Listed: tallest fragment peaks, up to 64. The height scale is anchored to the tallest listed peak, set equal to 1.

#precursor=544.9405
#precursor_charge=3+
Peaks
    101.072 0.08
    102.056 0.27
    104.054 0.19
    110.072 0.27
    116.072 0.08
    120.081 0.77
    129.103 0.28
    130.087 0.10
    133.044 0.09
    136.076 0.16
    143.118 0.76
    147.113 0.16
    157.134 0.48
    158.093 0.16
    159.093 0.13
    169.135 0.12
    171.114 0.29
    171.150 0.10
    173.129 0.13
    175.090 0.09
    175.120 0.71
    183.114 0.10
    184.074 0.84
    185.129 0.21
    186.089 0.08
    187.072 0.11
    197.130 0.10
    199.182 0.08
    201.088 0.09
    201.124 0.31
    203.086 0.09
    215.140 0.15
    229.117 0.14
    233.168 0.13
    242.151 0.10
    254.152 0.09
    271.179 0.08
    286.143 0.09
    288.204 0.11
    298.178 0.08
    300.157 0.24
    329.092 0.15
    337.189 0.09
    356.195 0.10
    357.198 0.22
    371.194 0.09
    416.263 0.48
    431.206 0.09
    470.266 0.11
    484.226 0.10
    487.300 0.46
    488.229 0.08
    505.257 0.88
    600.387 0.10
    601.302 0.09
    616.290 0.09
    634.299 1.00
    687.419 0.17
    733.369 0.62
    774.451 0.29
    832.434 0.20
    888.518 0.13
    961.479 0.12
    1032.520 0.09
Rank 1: AVEGLMAEVVEGC(cam)LR
Match confidence: 0.99
Modified residues: carbamidomethylation on C13; Formula: C68H117N19O23S2; Calculated mass: 1631.8011 Da; Mass error: -0.9 ppm; Matched intensity: 50%; Backbone bonds with an ion: 11 of 14; From protein: Elongator complex protein 1 (NCU01486, V5INF5); Protein's organism: Neurospora crassa; Measured neutral mass: 1631.800 Da
Ion assignments:
ion	m/z
imm(E)	102.056
imm(M)	104.054
imm(C(cam))	133.044
a2	143.118
y1-NH3	158.093
b2	171.114
MA-CO internal	175.090
y1	175.120
EG internal	187.072
AE internal	201.088
VE-CO internal	201.124
MA internal	203.086
VE internal	229.117
y2-NH3	271.179
VEG internal	286.143
y2	288.204
b3	300.157
y3-NH3	431.206
b5	470.266
y4-NH3	488.229
y4	505.257
b6	601.302
y5-H2O	616.290
y5	634.299
y6	733.369
y7	832.434
y8	961.479
y9	1032.520

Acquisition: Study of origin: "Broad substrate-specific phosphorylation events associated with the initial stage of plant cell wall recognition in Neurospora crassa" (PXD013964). Sample from Neurospora crassa. Recorded for this sample: strain: FGSC 2489; genotype: wild type; medium: Vogel's salts, pre-grown on 2% sucrose; treatment: D-xylose; dose: 2 mM; time: 2 minute. Proteins were subjected to digestion with trypsin. Spectra from Q Exactive.